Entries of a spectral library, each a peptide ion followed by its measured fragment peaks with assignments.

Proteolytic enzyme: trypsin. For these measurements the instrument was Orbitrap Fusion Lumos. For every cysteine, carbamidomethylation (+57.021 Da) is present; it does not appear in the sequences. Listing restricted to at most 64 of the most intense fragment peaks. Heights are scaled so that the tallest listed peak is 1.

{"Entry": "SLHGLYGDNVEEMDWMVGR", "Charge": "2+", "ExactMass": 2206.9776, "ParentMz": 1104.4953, "mz": [110.071, 136.075, 138.066, 148.150, 159.091, 167.092, 173.129, 175.118, 195.087, 215.113, 223.082, 232.140, 251.149, 279.143, 280.176, 290.160, 302.160, 308.171, 314.182, 318.125, 320.171, 331.209, 336.121, 336.165, 338.181, 367.209, 377.190, 395.202, 433.154, 443.239, 462.245, 471.231, 480.292, 490.275, 508.287, 631.298, 643.271, 643.367, 648.328, 653.345, 671.351, 763.353, 828.402, 843.393, 856.399, 894.393, 957.446, 1023.435, 1043.455, 1056.496, 1134.474, 1152.477, 1251.550, 1348.550, 1365.590, 1480.615, 1537.636, 1560.653, 1700.702, 1813.771, 1870.812, 1871.788, 1989.850, 2007.861], "i": [0.64, 0.04, 0.02, 0.03, 0.03, 0.04, 0.05, 0.09, 0.34, 0.02, 0.04, 0.11, 0.03, 0.02, 0.05, 0.15, 0.02, 0.18, 0.03, 0.02, 0.36, 0.09, 0.02, 0.15, 0.46, 0.05, 0.03, 0.57, 0.04, 0.04, 0.08, 0.05, 0.21, 0.06, 0.30, 0.02, 0.04, 0.03, 1.00, 0.03, 0.08, 0.10, 0.02, 0.03, 0.02, 0.15, 0.04, 0.20, 0.02, 0.03, 0.03, 0.24, 0.12, 0.03, 0.39, 0.12, 0.51, 0.02, 0.40, 0.10, 0.18, 0.11, 0.08, 0.35], "assignment": ["imm(H)", "imm(Y)", "", "", "imm(W)", "internal HG-CO", "a2", "y1", "internal HG", "y2-NH3", "", "y2", "internal LH", "", "", "", "", "internal LHG", "y3-NH3", "internal WM", "b3-H2O", "y3", "internal YGD", "", "b3", "a4", "b4-H2O", "b4", "internal MDW", "", "y4", "internal HGLY", "a5", "b5-H2O", "b5", "y5-NH3", "", "", "y5", "b6-H2O", "b6", "y6", "", "b8", "", "y7", "b9", "y8", "", "", "y9-H2O", "y9", "y10", "y11-NH3", "y11", "y12", "y13", "b14", "y14", "y15", "y16", "", "y17-H2O", "y17"]}
Reliability: 0.99

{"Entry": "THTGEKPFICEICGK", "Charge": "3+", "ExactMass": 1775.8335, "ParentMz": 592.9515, "mz": [110.071, 129.102, 130.086, 133.043, 147.113, 159.076, 159.091, 166.061, 167.092, 187.071, 195.087, 204.134, 211.119, 217.133, 221.103, 222.087, 239.113, 240.138, 245.128, 316.164, 333.190, 340.161, 364.164, 403.165, 410.177, 434.239, 438.172, 477.249, 483.259, 523.260, 526.227, 533.310, 551.254, 606.292, 634.365, 647.285, 652.305, 733.360, 747.440, 751.373, 761.364, 766.320, 834.407, 852.419, 852.429, 879.406, 884.499, 898.441, 981.517, 998.539, 1020.484, 1026.470, 1123.525, 1149.567, 1167.580, 1251.621, 1300.605, 1437.684, 1519.725, 1538.730, 1657.779, 1675.790, 1697.772, 1758.828], "i": [0.23, 0.75, 0.21, 0.07, 0.38, 0.12, 0.36, 0.07, 0.19, 0.09, 0.28, 0.14, 0.10, 0.10, 0.07, 0.14, 0.88, 0.12, 0.11, 0.08, 0.31, 0.10, 0.34, 0.09, 0.22, 0.25, 0.20, 0.15, 0.09, 0.15, 0.07, 0.08, 0.26, 0.15, 0.28, 0.08, 0.16, 0.19, 0.36, 0.21, 0.07, 0.57, 0.33, 0.23, 0.08, 0.35, 0.39, 0.08, 0.09, 0.36, 0.09, 0.19, 1.00, 0.09, 0.41, 0.15, 0.07, 0.13, 0.10, 0.55, 0.34, 0.24, 0.07, 0.35], "assignment": ["imm(H)", "y1-H2O", "y1-NH3", "imm(C(cam))", "y1", "internal TG", "", "", "", "internal GE", "", "y2", "a2", "internal PF-CO", "b2-H2O", "", "b2", "", "internal PF", "", "", "b3", "y3", "internal ICE", "", "", "", "y4", "", "", "b5", "", "", "y5", "", "internal PFICE", "", "b7-H2O", "", "b7", "y13-NH3(2+)", "y6", "", "", "", "y7", "", "b8", "", "", "", "y8", "y9", "", "", "y10", "b11", "y12", "", "y13", "y14-H2O", "y14", "", ""]}
Reliability: 0.99

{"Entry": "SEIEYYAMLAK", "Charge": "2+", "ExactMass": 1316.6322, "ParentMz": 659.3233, "mz": [102.055, 104.053, 120.080, 126.055, 129.102, 130.086, 136.075, 143.118, 147.113, 154.050, 171.076, 189.087, 197.128, 199.071, 200.139, 207.112, 215.139, 217.081, 217.134, 218.149, 235.107, 243.133, 244.165, 293.112, 299.136, 302.171, 312.154, 316.168, 327.132, 330.165, 331.233, 366.146, 387.204, 398.170, 406.196, 438.165, 441.199, 451.234, 456.176, 459.207, 462.274, 479.231, 505.247, 509.201, 527.212, 529.211, 533.311, 550.269, 582.260, 595.276, 608.272, 614.300, 640.290, 642.294, 696.373, 743.344, 771.337, 842.373, 859.436, 953.437, 970.468, 988.478, 1084.469, 1101.561], "i": [0.03, 0.04, 0.02, 0.08, 0.06, 0.04, 0.10, 0.07, 0.09, 0.09, 0.11, 0.63, 0.03, 0.03, 0.03, 0.15, 0.21, 1.00, 0.02, 0.16, 0.06, 0.23, 0.03, 0.04, 0.04, 0.02, 0.04, 0.06, 0.04, 0.14, 0.20, 0.09, 0.03, 0.17, 0.04, 0.07, 0.03, 0.03, 0.07, 0.06, 0.19, 0.06, 0.02, 0.12, 0.13, 0.06, 0.24, 0.03, 0.02, 0.03, 0.03, 0.04, 0.04, 0.04, 0.34, 0.02, 0.11, 0.02, 0.65, 0.05, 0.10, 0.62, 0.05, 0.31], "assignment": ["imm(E)", "imm(M)", "", "", "y1-H2O", "y1-NH3", "imm(Y)", "", "y1", "", "", "a2", "", "b2-H2O", "y2-H2O", "internal YA-CO", "internal EI-CO", "b2", "", "y2", "internal YA", "internal EI", "", "internal EY", "internal YY-CO", "a3", "b3-H2O", "internal AML", "internal YY", "b3", "y3", "internal YAM", "internal AMLA", "internal YYA", "internal IEY", "internal EYY-H2O", "b4-H2O", "", "internal EYY", "b4", "y4", "internal YAML", "", "", "internal EYYA", "internal YYAM", "y5", "", "", "", "", "", "", "", "y6", "", "", "", "y7", "", "y8-H2O", "y8", "", "y9"]}
Reliability: 0.99

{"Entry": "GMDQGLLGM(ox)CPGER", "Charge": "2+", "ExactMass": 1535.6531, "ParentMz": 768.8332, "mz": [113.071, 120.081, 133.061, 136.075, 161.074, 175.119, 178.214, 189.069, 204.080, 204.134, 226.119, 229.137, 232.075, 244.093, 282.109, 282.146, 283.144, 284.088, 299.172, 301.113, 301.187, 304.096, 321.122, 336.136, 339.129, 339.166, 347.102, 367.238, 372.156, 396.150, 414.197, 417.179, 430.194, 441.211, 458.235, 464.257, 469.203, 472.149, 489.177, 500.216, 509.239, 557.239, 558.244, 584.246, 601.241, 602.259, 608.283, 618.263, 672.327, 701.302, 758.324, 765.300, 786.351, 822.322, 871.407, 922.422, 935.404, 984.491, 1037.449, 1041.514, 1048.494, 1105.513, 1216.536, 1284.604], "i": [0.25, 0.20, 0.05, 0.06, 0.25, 0.13, 0.04, 0.21, 0.04, 0.05, 0.04, 0.04, 0.04, 0.15, 0.04, 0.04, 0.09, 0.05, 0.06, 0.19, 0.06, 0.16, 0.08, 0.05, 0.03, 0.09, 0.07, 0.04, 0.05, 0.05, 0.05, 0.04, 0.03, 0.10, 0.41, 0.04, 0.06, 0.07, 0.05, 0.04, 0.05, 0.05, 0.06, 0.06, 0.04, 0.05, 0.04, 0.25, 0.29, 0.07, 1.00, 0.09, 0.05, 0.96, 0.81, 0.04, 0.73, 0.17, 0.10, 0.57, 0.12, 0.39, 0.04, 0.05], "assignment": ["", "", "", "", "a2", "y1", "", "b2", "", "", "", "", "", "internal DQ", "", "", "", "", "internal QGL", "internal DQG", "", "b3", "", "", "", "", "", "", "", "", "internal DQGL", "", "", "y4-NH3", "y4", "", "", "b5-NH3", "b5", "", "", "", "", "b6-H2O", "y5-NH3", "b6", "y11-H2O(2+)", "y5", "", "y6-CH4SO", "y7-CH4SO", "y6", "", "y7", "y8-CH4SO", "", "y8", "y9-CH4SO", "", "y10-CH4SO", "y9", "y10", "y11-NH3", "y12-CH4SO"]}
Reliability: 0.99

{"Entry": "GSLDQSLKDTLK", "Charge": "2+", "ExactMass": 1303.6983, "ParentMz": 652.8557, "mz": [101.070, 110.071, 117.065, 129.102, 130.086, 136.075, 145.061, 147.112, 173.128, 175.118, 187.144, 201.123, 229.118, 240.134, 242.184, 244.092, 258.143, 260.196, 290.080, 313.113, 341.109, 361.245, 373.170, 426.198, 457.768, 476.271, 506.768, 510.258, 555.278, 572.310, 604.366, 656.340, 658.373, 687.329, 717.448, 720.402, 721.405, 786.454, 804.482, 817.454, 849.501, 883.461, 901.455, 915.513, 917.435, 921.941, 932.538, 944.467, 1027.501, 1029.567, 1030.536, 1031.526, 1045.511, 1047.565, 1076.582, 1117.566, 1140.578, 1158.594, 1160.650, 1176.605, 1247.680, 1268.667, 1286.690, 1304.698], "i": [0.03, 0.03, 0.03, 0.36, 0.12, 0.04, 0.05, 0.26, 0.03, 0.04, 0.04, 0.05, 0.07, 0.18, 0.03, 0.03, 0.05, 0.06, 0.04, 0.03, 0.03, 0.10, 0.09, 0.05, 0.05, 0.11, 0.02, 0.03, 0.03, 0.03, 0.13, 0.04, 0.03, 0.03, 0.10, 0.10, 0.34, 0.04, 0.28, 0.04, 0.03, 0.02, 0.06, 0.31, 0.06, 0.04, 0.20, 0.08, 0.07, 0.02, 0.04, 0.03, 0.08, 0.42, 0.02, 0.03, 0.03, 0.02, 0.13, 0.03, 0.08, 0.06, 0.12, 1.00], "assignment": ["imm(Q)", "", "a2", "y1-H2O", "y1-NH3", "", "b2", "y1", "internal SL-CO", "", "", "internal SL", "internal LD", "b3-H2O", "y2-H2O", "internal DQ", "b3", "y2", "", "", "", "y3", "b4", "", "y8-H2O(2+)", "y4", "", "", "", "y10-NH3(2+)", "y5", "", "", "", "y6", "", "", "", "y7", "", "", "", "", "y8-NH3", "", "", "y8", "b9", "b10-H2O", "", "y9-NH3", "", "b10", "y9", "", "", "b11-H2O", "b11", "y10", "", "y11", "", "", "p"]}
Reliability: 0.99